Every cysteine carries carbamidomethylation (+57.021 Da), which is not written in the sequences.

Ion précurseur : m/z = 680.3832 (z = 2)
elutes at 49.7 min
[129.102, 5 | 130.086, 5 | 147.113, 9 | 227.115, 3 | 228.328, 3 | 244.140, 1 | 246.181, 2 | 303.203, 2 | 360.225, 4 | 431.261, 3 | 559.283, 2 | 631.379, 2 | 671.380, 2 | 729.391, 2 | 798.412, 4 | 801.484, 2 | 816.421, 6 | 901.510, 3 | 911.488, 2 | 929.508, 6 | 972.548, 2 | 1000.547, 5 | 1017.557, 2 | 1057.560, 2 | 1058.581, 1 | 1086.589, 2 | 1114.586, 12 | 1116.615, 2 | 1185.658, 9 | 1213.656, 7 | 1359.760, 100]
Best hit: SRVSEGLSLAGGVK, 99%
Modified residues: none
Formula: C57H102N18O20
Cleavages seen: 10 of 13
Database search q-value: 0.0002
Protein match: PilA1 (pilA1, D4P8A2)
Organism: Kingella kingae
Precursor neutral mass: 1358.752 Da
Residues whose order the peaks leave open: S1-R2, S4-E5, G6-L7
Interpreted peaks: precursor (1359.760), b12 (1114.586), y1 (147.113), a13 (1185.658), b13 (1213.656), b9 (929.508), b8 (816.421), y1-NH3 (130.086), y1-H2O (129.102), b10 (1000.547), y4 (360.225), b8-H2O (798.412), y5 (431.261), a9 (901.510), b2-NH3 (227.115), b11 (1057.560), y2 (246.181), y3 (303.203), a10 (972.548), b7 (729.391), precursor-H2O^2 (671.380), y9 (801.484), y7 (631.379), a12 (1086.589), b9-H2O (911.488), b5 (559.283), y11 (1017.557), b2 (244.140)

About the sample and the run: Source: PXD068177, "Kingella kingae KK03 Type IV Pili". The sample originates from Kingella kingae PYKK081. Pili sheared from plate-grown bacteria, ultracentrifuged and ammonium sulfate precipitated; PreOmics iST in-solution LysC/trypsin digestion; nano UPLC on Orbitrap Exploris 480, data-dependent acquisition; MaxQuant search. Sample details: strain: KK03; genotype: wild type; material: purified type IV pili; medium: chocolate agar. Proteins were proteolysed with trypsin. MS/MS acquired on Orbitrap Exploris 480.